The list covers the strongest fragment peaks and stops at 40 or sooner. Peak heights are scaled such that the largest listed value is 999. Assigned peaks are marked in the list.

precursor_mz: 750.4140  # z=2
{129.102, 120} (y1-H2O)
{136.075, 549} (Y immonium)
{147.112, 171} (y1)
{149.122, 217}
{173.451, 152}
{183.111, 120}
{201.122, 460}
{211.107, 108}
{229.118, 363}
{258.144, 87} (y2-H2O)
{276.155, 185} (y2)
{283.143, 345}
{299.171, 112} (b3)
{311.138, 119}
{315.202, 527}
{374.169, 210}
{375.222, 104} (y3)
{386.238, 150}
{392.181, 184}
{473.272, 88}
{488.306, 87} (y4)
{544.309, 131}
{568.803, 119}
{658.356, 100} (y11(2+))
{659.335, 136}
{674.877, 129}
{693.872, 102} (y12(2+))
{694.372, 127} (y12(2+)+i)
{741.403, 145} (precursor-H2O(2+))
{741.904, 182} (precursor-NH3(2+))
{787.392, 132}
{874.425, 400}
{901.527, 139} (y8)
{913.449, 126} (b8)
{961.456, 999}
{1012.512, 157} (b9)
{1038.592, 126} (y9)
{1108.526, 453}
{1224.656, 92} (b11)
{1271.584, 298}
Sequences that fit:
  IANYHTNVVLVEK, 99%
PTMs: none | Error: -0.6 ppm | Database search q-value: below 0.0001 | Precursor neutral mass: 1498.813 Da
Apparently also in the isolation window: EVYFSSQDASAPAK/2 at m/z 750.35, with b2 = 229.12, y3 = 315.20, y4 = 386.24, b3 = 392.18, y5 = 473.27, y6 = 544.31, y7 = 659.34, y8 = 787.39, y9 = 874.43, y10 = 961.46, y11 = 1108.53, y12 = 1271.58

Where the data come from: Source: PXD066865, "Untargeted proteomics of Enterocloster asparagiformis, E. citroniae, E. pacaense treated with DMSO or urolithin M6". The sample: material: cell lysate; treatment: vehicle (DMSO); time: 4 h. Digestion was done with trypsin. MS used: Orbitrap Fusion.